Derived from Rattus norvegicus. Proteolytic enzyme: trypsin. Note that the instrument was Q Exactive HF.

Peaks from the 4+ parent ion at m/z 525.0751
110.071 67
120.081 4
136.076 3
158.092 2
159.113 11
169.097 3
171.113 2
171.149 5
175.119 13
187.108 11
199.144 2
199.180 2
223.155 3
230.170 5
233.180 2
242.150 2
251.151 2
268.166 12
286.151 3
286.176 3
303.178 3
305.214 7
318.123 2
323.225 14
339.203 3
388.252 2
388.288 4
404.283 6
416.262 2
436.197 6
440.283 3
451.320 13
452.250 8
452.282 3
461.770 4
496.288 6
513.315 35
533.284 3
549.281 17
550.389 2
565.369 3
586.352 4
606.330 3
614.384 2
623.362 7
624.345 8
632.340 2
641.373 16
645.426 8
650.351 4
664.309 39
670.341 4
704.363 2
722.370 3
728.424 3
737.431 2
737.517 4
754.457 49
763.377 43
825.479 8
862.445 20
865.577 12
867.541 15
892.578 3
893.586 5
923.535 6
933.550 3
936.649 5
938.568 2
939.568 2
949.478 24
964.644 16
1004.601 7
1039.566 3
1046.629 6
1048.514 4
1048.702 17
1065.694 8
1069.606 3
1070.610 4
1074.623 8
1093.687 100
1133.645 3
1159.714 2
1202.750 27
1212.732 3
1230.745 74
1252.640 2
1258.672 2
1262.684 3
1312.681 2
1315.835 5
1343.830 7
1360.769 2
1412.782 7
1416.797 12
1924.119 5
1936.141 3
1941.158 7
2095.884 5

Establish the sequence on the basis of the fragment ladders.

The precursor is at m/z 525.0751, its charge is 4+, and its neutral mass is 2096.271 Da.

y series, reading in from the C-terminus, initial value water plus a proton (19.018):
y1 175.119: +156.101 = R
y2 303.178: +128.059 = Q
y3 416.262: +113.084 = L/I
y4 513.315: +97.053 = P
y5 641.373: +128.058 = Q
y6 754.457: +113.084 = L/I
y7 867.541: +113.084 = L/I
y8 1004.601: +137.060 = H
y9 1133.645: +129.044 = E
y11 1360.769: +227.124 = tentatively A + R, or L/I + N, or Q + V, order unknown
Remaining mass between the last y ion and MH+: 736.51 = K(+304.21) with the terminal +304.21

We read the b series from the N-terminus, starting from a proton (1.007):
b1 737.517: +736.510 = K(+304.21) with the terminal +304.21
b2 865.577: +128.060 = Q
b3 964.644: +99.067 = V
b4 1093.687: +129.043 = E
b5 1230.745: +137.058 = H
b6 1343.830: +113.085 = L/I

Peptide matched to the spectrum: [+304.2071]-K[+304.2071]QVEHIIQPLQR, computed mass 2096.272 Da. The steps do not tell L from I, so the letters chosen there are not shown by the ladders.

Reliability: 99%
Peak assignments: {"b(4)": 1093.687, "b(5)": 1230.745, "imm H": 110.071, "y(6)": 754.457, "y(4)": 513.315, "a(5)": 1202.750, "b(3)": 964.644, "y(5)": 641.373, "y(7)": 867.541, "y(1)": 175.119, "b(2)": 865.577, "a(4)": 1065.694, "y(5)-NH3": 624.345, "y(8)": 1004.601, "b(6)": 1343.830, "whole tag": 305.214, "y(4)-NH3": 496.288, "a(3)": 936.649, "a(6)": 1315.835, "b(1)": 737.517, "y(9)": 1133.645, "b(5)-H2O": 1212.732, "y(2)-NH3": 286.151, "int HI-CO": 223.155, "y(2)": 303.178, "int IQP": 339.203, "y(3)": 416.262, "int IQ": 242.150, "y(1)-NH3": 158.092, "int HI": 251.151, "y(6)-NH3": 737.431, "y(11)": 1360.769}